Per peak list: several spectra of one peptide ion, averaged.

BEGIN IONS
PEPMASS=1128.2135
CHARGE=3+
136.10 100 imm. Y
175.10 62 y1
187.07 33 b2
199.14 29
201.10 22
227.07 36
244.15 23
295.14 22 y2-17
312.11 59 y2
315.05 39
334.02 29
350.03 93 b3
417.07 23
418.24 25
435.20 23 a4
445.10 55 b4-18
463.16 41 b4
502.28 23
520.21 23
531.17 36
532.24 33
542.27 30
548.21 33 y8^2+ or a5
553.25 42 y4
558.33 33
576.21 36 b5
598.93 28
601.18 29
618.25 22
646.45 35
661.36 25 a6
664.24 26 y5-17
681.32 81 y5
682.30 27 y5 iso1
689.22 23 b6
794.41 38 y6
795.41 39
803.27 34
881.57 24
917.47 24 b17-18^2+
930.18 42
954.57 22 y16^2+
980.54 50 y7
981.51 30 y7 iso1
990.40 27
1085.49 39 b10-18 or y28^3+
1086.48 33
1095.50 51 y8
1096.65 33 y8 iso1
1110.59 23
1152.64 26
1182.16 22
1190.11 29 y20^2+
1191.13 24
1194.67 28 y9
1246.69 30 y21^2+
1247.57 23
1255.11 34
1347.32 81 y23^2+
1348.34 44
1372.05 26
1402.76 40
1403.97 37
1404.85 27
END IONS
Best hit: EGYLLLSN[Deamidated]LVEDQM[Oxidation]AGTSSYVDWIQQIHR
Conf.: 60%
Alternatives: EGYLLLSNLVEDQ[Deamidated]M[Oxidation]AGTSSYVDWIQQIHR 35%

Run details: Origin (species): Zea mays. For these spectra the fragmentation method was HCD. Fragment masses are of low resolution, good to about 0.5 m/z.